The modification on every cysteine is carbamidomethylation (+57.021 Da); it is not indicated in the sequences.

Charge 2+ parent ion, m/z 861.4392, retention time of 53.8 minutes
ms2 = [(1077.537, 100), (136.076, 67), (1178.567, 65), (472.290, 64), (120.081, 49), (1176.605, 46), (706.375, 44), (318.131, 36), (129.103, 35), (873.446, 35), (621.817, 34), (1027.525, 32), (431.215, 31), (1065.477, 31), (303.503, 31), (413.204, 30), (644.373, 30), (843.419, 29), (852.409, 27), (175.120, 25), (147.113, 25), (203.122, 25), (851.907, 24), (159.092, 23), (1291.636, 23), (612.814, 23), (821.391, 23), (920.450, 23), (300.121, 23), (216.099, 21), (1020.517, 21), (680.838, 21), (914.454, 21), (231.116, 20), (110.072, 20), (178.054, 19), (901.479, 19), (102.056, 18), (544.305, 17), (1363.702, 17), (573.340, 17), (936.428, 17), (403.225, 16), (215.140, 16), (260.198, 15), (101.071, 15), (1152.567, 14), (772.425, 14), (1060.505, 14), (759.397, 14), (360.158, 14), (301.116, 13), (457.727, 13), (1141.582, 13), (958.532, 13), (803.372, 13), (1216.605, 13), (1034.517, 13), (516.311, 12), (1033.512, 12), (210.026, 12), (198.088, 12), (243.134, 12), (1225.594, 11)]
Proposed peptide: TDTLILEDDPYGELK (90%)
Modifications: none
Precursor error: +13.4 ppm
Share of listed intensity explained: 33%
Protein match: PLP-dependent aminotransferase family protein (KB449_19495, A0ABT6TML6)
Location: 194-208
Observed mass: 1720.864 Da
Residues the ladder does not order: T1-T3, P10-E13
Peak assignments: y1 = 147.113, y2 = 260.198, y6 = 706.375, y7 = 821.391, y8 = 936.428, y9 = 1065.477, y10 = 1178.567, y11 = 1291.636, b3 = 318.131, b4 = 431.215, b5 = 544.305, y1-H2O = 129.103, b3-H2O = 300.121, b4-H2O = 413.204, parent-H2O++ = 852.409, imm(E) = 102.056, imm(Y) = 136.076

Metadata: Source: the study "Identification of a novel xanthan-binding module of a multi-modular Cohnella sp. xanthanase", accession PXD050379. The sample was taken from Cohnella sp. Conditions of this sample: strain: 56 VKM B-36720; genome: JAZDQE000000000; material: culture supernatant (secretome); extract: in-gel tryptic digest. Enzymatic digestion was performed using trypsin. Note that the data were acquired on Q Exactive HF with HCD fragmentation.